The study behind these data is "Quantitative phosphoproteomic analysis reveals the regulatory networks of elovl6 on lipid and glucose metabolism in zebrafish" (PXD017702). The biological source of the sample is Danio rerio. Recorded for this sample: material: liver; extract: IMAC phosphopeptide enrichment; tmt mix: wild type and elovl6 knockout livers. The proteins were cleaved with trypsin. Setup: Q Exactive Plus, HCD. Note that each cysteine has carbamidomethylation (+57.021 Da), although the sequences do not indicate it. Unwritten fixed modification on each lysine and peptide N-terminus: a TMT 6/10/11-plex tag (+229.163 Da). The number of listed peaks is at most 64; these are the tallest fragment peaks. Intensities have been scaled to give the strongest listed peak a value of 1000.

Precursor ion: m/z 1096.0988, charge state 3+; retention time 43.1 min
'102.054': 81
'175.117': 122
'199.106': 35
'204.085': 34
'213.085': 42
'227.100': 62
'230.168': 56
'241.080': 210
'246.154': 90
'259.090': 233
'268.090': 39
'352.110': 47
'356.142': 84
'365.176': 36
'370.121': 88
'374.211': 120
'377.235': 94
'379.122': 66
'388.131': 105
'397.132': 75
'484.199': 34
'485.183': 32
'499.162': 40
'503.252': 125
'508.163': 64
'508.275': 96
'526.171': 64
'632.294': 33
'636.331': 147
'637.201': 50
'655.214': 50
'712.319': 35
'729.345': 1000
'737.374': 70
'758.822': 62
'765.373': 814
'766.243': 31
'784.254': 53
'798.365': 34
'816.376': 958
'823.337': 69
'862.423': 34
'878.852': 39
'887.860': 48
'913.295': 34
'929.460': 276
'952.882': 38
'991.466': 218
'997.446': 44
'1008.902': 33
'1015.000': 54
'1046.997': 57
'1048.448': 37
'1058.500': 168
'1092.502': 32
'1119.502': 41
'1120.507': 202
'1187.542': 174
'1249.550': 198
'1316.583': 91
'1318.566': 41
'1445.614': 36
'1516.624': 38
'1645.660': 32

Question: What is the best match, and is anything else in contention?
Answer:
1) FMQEPEEES[Phospho]S[Phospho]EEEEEELSPEEQAR (confidence 99%)

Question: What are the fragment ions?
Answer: 175.117 -> y1+ | 246.154 -> y2+ | 374.211 -> y3+ | 503.252 -> y4+ | 632.294 -> y5+ | 729.345 -> y6+ | 365.176 -> y6++ | 816.376 -> y7+ | 929.460 -> y8+ | 1058.500 -> y9+ | 1187.542 -> y10+ | 1316.583 -> y11+ | 1445.614 -> y12+ | 377.235 -> b1+ | 508.275 -> b2+ | 636.331 -> b3+ | 765.373 -> b4+ | 862.423 -> b5+ | 991.466 -> b6+ | 1120.507 -> b7+ | 1249.550 -> b8+ | 712.319 -> y6-NH3+ | 798.365 -> y7-H2O+ | 1318.566 -> b9-H3PO4+ | 737.374 -> a4+ | 199.106 -> int EP-CO | 227.100 -> int EP | 241.080 -> int EE-H2O | 259.090 -> int EE | 356.142 -> int EPE | 370.121 -> int EEE-H2O | 388.131 -> int EEE | 484.199 -> int QEPE | 485.183 -> int EPEE | 102.054 -> E immonium | 230.168 -> whole tag

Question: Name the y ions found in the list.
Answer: y1, y2, y3, y4, y5, y6, y7, y8, y9, y10, y11 and y12.

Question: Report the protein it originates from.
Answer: Protein phosphatase 1, regulatory (inhibitor) subunit 2 (ppp1r2, Q6P0J0), residues 119 to 142.